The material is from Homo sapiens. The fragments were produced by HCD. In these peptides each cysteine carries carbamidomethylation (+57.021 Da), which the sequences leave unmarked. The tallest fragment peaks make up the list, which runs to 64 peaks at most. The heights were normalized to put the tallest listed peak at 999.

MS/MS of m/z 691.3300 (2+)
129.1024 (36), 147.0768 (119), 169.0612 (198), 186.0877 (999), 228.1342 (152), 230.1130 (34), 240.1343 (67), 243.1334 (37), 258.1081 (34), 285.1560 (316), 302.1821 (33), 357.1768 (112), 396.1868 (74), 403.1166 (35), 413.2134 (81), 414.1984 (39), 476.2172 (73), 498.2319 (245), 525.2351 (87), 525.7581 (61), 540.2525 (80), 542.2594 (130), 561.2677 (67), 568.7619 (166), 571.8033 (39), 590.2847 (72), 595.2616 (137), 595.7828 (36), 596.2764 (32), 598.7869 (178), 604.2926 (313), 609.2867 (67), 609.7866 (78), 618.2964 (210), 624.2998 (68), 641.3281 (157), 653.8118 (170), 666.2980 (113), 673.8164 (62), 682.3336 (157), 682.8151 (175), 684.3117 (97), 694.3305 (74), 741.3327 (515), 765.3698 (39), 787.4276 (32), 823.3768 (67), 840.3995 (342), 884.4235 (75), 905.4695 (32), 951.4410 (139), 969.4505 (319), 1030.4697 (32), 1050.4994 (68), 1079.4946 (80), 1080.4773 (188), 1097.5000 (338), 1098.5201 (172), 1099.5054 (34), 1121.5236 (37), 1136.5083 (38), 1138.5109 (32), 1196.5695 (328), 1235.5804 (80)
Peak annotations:
| m/z | ion |
|---|---|
| 147.0768 | y2 |
| 498.2319 | y5 |
| 684.3117 | y6 |
| 741.3327 | y7 |
| 840.3995 | y8 |
| 969.4505 | y9 |
| 1097.5000 | y10 |
| 1196.5695 | y11 |
| 598.7869 | y11²⁺ |
| 186.0877 | b2 |
| 285.1560 | b3 |
| 413.2134 | b4 |
| 542.2594 | b5 |
| 641.3281 | b6 |
| 884.4235 | b8 |
| 1136.5083 | b10 |
| 568.7619 | b10²⁺ |
| 1235.5804 | b11 |
| 618.2964 | b11²⁺ |
| 653.8118 | b12²⁺ |
| 228.1342 | y3-H2O |
| 666.2980 | y6-H2O |
| 951.4410 | y9-H2O |
| 476.2172 | y9-H2O²⁺ |
| 1079.4946 | y10-H2O |
| 1080.4773 | y10-NH3 |
| 540.2525 | y10-H2O²⁺ |
| 590.2847 | y11-NH3²⁺ |
| 169.0612 | b2-NH3 |
| 396.1868 | b4-NH3 |
| 525.2351 | b5-NH3 |
| 624.2998 | b6-NH3 |
| 609.2867 | b11-H2O²⁺ |
| 609.7866 | b11-NH3²⁺ |
| 682.3336 | parent-H2O²⁺ |
| 682.8151 | parent-NH3²⁺ |
| 230.1130 | int QE-CO |
| 258.1081 | int QE |
| 357.1768 | int VQE |
| 414.1984 | int QEVG |
Candidate sequences:
1) GQVQEVGWHDVAG, probability 0.99
Modified residues: none; Chemical formula: C60H88N18O20; Error: +2.3 ppm; Matched intensity: 81%; Order not shown by the fragments: G1-Q2, H9-D10